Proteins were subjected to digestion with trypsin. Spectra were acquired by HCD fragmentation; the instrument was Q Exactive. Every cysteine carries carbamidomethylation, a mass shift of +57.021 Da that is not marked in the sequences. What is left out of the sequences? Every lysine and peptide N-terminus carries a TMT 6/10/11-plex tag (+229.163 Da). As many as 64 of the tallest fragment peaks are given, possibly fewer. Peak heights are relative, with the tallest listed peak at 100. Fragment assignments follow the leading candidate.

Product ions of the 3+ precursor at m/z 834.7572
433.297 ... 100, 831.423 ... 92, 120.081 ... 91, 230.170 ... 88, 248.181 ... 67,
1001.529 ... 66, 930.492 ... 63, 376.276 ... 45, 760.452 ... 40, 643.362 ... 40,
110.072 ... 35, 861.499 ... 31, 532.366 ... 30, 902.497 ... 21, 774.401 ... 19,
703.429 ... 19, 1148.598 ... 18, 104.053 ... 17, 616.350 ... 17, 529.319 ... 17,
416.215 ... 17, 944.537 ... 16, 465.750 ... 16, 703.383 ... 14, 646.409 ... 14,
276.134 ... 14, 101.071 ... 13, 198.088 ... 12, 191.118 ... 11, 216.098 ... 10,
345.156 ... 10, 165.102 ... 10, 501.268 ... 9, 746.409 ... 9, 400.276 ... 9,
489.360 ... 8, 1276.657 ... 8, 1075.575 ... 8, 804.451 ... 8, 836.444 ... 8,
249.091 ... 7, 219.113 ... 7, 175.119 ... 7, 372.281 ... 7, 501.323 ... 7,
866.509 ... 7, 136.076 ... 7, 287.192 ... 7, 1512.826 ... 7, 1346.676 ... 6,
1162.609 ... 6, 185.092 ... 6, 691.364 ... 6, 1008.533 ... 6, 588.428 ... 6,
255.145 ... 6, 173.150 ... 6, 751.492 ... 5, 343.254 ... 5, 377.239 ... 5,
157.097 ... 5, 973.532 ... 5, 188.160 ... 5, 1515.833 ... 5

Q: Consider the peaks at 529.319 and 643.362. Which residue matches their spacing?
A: Subtraction gives 114.043, which matches the residue mass of asparagine (N) (114.043).

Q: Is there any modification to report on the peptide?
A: Yes. Present: oxidation on M13.

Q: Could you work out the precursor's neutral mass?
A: A neutral mass of 2501.250 Da follows from (m/z − 1.00728) × 3.

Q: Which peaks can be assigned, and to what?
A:
ion	m/z
y(1)+ +K	376.28
y(2)+ +G	433.30
y(3)+ +V	532.37
y(4)+ +N	646.41
y(5)+ +G	703.43
y(6)+ +G	760.45
y(7)+ +T	861.50
y(8)+ +M(ox)	1008.53
b(1)+ +G	287.19
b(2)+ +L	400.28
b(3)+ +E	529.32
b(4)+ +N	643.36
b(5)+ +M	774.40
b(6)+ +G	831.42
b(7)+ +V	930.49
b(8)+ +A	1001.53
b(9)+ +F	1148.60
b(10)+ +Q	1276.66
y(8)-CH4SO+	944.54
y(9)-CH4SO+	1075.58
y(10)-CH4SO+	1162.61
a(2)+	372.28
a(3)+	501.32
a(5)+	746.41
a(7)+	902.50
a(8)+	973.53
int GV	157.10
int AF-CO	191.12
int QS-H2O	198.09
int QS	216.10
int AF	219.11
int M(ox)T	249.09
int FQ	276.13
imm Q	101.07
imm M	104.05
imm F	120.08
whole tag	230.17

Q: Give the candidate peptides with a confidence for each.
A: {"GLENMGVAFQSMM(ox)TGGNVGK": "90%", "GLENMGVAFQSM(ox)MTGGNVGK": "5%"}

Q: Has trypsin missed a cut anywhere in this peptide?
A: No.

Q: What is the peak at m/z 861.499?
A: m/z 861.499: y(7)+, the last 7 residues (TGGNVGK), charge 1+.

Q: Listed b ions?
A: b1, b2, b3, b4, b5, b6, b7, b8, b9 and b10.